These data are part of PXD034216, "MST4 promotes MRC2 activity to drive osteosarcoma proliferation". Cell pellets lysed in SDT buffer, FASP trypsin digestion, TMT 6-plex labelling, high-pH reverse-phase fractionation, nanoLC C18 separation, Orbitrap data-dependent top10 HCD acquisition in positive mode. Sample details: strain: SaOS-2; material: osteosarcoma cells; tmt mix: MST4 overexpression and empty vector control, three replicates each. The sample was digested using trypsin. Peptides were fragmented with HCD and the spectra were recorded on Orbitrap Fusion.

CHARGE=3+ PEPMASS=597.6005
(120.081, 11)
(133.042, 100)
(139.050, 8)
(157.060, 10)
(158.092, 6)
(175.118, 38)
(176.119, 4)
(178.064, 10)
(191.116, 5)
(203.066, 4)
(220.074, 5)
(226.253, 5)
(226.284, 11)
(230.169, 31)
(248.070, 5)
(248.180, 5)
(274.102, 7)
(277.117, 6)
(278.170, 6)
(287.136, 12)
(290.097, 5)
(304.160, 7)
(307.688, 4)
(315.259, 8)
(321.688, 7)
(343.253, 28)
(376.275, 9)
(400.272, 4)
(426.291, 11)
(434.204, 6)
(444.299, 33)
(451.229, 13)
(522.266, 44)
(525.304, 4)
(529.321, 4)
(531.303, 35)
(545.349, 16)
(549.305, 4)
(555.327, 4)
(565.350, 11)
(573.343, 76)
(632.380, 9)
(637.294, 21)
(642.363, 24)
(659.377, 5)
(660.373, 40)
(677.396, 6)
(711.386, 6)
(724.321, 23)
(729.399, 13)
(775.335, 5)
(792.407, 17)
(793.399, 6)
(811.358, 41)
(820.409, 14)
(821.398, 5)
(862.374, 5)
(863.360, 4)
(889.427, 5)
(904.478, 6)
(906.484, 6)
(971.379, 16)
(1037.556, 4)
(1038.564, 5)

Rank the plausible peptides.
* (+229.16)-LTESC(+57.02)C(+57.02)SSDAFER (prob. 99%)

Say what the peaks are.
- 120.081: imm F
- 133.042: imm C(cam)
- 158.092: y1-NH3
- 175.118: y1
- 203.066: internal-SD
- 220.074: internal-SC(+57.02)-CO
- 230.169: tag ion
- 248.070: internal-SC(+57.02)
- 274.102: internal-SDA
- 277.117: internal-FE
- 287.136: y2-NH3
- 290.097: internal-SSD
- 304.160: y2
- 315.259: a1
- 343.253: b1
- 426.291: b2-H2O
- 434.204: y3-NH3
- 444.299: b2
- 451.229: y3
- 522.266: y4
- 545.349: a3
- 555.327: b3-H2O
- 573.343: b3
- 632.380: a4
- 637.294: y5
- 642.363: b4-H2O
- 660.373: b4
- 724.321: y6
- 792.407: a5
- 811.358: y7
- 820.409: b5
- 971.379: y8